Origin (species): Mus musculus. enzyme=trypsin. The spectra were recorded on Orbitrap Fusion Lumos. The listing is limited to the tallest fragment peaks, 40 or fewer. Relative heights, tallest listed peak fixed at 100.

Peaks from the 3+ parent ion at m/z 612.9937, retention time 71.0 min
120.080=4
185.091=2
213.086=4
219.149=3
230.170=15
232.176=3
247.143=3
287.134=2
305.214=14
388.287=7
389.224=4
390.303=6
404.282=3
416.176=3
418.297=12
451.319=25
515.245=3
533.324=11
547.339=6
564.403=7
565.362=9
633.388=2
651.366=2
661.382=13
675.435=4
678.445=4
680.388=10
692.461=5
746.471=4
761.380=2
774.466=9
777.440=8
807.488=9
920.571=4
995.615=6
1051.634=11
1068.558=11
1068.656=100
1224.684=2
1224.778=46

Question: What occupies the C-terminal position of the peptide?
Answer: K, lysine.

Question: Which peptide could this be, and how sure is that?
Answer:
  TGQEVVFVAEPDNK[TMTpro], confident, 99%

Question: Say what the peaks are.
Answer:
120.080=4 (immonium F)
185.091=2 (?)
213.086=4 (?)
219.149=3 (?)
230.170=15 (?)
232.176=3 (?)
247.143=3 (?)
287.134=2 (b3)
305.214=14 (cleaved tag)
388.287=7 (?)
389.224=4 (y4^2+)
390.303=6 (?)
404.282=3 (?)
416.176=3 (b4)
418.297=12 (?)
451.319=25 (y1)
515.245=3 (b5)
533.324=11 (?)
547.339=6 (?)
564.403=7 (?)
565.362=9 (y2)
633.388=2 (?)
651.366=2 (?)
661.382=13 (?)
675.435=4 (?)
678.445=4 (?)
680.388=10 (y3)
692.461=5 (?)
746.471=4 (?)
761.380=2 (b7)
774.466=9 (?)
777.440=8 (y4)
807.488=9 (?)
920.571=4 (?)
995.615=6 (?)
1051.634=11 (?)
1068.558=11 (?)
1068.656=100 (?)
1224.684=2 (?)
1224.778=46 (?)

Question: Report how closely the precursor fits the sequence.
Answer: The error is +0.2 ppm, given a calculated m/z of 612.9936.

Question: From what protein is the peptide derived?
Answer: Dolichyl-diphosphooligosaccharide--protein glycosyltransferase subunit 2 (Rpn2, Q9DBG6), residues 443 to 456.

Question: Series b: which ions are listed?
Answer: b3, b4, b5 and b7.